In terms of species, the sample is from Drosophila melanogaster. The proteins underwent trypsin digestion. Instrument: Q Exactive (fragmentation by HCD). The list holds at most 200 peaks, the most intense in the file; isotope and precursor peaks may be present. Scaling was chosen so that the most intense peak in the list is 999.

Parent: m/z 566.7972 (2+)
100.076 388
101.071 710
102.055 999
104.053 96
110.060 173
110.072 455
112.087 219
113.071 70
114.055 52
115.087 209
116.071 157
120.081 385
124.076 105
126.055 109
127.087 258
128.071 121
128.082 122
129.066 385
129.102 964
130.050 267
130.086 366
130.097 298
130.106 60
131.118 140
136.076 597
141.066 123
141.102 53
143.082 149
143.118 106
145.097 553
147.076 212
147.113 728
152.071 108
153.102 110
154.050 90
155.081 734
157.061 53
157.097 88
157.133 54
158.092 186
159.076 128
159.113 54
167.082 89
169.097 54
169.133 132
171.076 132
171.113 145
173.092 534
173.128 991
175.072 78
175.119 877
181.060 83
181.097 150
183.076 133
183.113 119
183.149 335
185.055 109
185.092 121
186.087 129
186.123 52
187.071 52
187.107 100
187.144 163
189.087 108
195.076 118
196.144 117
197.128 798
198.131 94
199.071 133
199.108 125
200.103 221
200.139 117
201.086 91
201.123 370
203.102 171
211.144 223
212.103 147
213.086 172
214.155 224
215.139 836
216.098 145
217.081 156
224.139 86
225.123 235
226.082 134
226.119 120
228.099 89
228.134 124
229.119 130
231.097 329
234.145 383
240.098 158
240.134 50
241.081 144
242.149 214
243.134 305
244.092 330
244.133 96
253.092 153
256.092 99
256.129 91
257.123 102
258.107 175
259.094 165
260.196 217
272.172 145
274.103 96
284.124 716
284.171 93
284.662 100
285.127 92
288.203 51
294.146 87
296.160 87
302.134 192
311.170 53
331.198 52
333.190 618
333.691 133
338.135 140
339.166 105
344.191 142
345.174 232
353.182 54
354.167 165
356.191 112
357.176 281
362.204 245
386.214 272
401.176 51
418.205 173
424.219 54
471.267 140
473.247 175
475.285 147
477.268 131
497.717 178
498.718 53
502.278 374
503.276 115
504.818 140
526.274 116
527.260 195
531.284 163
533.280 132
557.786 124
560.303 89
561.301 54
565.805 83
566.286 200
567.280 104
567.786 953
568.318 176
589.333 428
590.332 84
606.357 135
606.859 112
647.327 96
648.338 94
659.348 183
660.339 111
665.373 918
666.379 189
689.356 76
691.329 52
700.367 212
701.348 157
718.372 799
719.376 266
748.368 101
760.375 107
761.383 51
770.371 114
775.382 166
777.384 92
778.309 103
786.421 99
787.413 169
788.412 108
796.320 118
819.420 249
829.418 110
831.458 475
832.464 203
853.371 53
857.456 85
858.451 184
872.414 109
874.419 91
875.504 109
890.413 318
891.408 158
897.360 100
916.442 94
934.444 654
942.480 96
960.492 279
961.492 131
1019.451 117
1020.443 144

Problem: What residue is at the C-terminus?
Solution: K = lysine.

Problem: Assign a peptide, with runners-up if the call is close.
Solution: ATEIENLQSK
Probability: 0.99

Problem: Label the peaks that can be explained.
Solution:
immonium Q: 101.07
immonium E: 102.06
y1-H2O: 129.10
y1-NH3: 130.09
a2: 145.10
y1: 147.11
b2-H2O: 155.08
b2: 173.09
y2: 234.15
b3-H2O: 284.12
b3-H2O isotope: 285.13
b3: 302.13
IEN-H2O internal: 339.17
y3-H2O: 344.19
y3-NH3: 345.17
NLQ internal: 356.19
IEN internal: 357.18
y3: 362.20
y4: 475.29
prec-H2O^2+: 557.79
y5: 589.33
y5 isotope: 590.33
y6-H2O: 700.37
y6-NH3: 701.35
y6: 718.37
y6 isotope: 719.38
y7: 831.46
y7 isotope: 832.46
y8-H2O: 942.48
y8: 960.49
y8 isotope: 961.49

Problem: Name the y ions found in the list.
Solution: y1, y2, y3, y4, y5, y6, y7 and y8.

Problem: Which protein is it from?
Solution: Rho-associated protein kinase (Rok, Q9U779), residues 1096 to 1105.